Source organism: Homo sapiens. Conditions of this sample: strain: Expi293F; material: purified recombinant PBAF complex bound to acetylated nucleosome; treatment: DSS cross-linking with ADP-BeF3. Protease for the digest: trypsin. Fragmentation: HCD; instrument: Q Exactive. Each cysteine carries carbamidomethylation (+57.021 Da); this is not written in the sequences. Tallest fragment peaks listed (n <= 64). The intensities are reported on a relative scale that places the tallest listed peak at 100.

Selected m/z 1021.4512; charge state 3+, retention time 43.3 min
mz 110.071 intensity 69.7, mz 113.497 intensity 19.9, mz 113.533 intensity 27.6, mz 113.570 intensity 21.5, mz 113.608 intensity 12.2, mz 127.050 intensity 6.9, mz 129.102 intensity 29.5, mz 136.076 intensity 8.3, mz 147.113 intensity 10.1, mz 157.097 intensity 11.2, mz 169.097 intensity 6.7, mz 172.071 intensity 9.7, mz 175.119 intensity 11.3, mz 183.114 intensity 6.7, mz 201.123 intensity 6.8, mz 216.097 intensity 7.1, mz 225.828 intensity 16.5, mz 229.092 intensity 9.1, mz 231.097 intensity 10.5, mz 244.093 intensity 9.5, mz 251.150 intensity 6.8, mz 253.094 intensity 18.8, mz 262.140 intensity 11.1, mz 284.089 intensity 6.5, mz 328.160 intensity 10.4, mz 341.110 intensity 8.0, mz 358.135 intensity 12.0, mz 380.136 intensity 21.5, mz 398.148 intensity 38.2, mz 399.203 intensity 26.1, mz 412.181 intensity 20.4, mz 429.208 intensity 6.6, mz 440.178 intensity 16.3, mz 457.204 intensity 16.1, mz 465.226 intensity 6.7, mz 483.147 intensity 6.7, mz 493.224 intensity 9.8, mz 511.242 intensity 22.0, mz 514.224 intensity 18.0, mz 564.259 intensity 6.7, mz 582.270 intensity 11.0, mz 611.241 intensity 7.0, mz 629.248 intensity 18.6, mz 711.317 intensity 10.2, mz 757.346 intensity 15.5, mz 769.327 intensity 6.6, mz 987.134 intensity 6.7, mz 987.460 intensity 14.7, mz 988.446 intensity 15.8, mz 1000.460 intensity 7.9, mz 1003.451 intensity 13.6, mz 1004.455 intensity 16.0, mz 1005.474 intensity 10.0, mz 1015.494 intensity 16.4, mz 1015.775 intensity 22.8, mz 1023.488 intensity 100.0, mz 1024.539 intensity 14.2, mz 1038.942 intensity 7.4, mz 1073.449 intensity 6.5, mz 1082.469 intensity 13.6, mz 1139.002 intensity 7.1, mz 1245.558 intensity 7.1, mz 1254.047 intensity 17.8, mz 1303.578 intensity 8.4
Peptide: VGGNEVTELSTGSSGHDSSLFEDKN[Deamidated]DHDK (probable, 90%)
Molecular formula: C125H192N36O54 | Theoretical neutral mass: 3061.3385 Da | Precursor mass error: -2.2 ppm | Explained intensity: 39% | Protein: Bromodomain-containing protein 7 (BRD7, Q9NPI1) | Order taken from the database: V1-G2, G3-N4, T7-E8, T11-D23
Peaks accounted for:
mz,ion
110.071,H immonium
129.102,a2
147.113,y1
157.097,b2
229.092,int. GGN
262.140,y2
328.160,b4
358.135,int. GGNE
399.203,y3
429.208,a5
440.178,b5-NH3
457.204,b5
483.147,int. N[Deamidated]DHD
514.224,y4
611.241,y5-H2O
629.248,y5
757.346,y6
769.327,b8-NH3
1015.775,precursor-NH3^3
1038.942,y19^2
1073.449,y20-H2O^2
1082.469,y20^2
1139.002,y21^2
1254.047,y23^2
1303.578,y24^2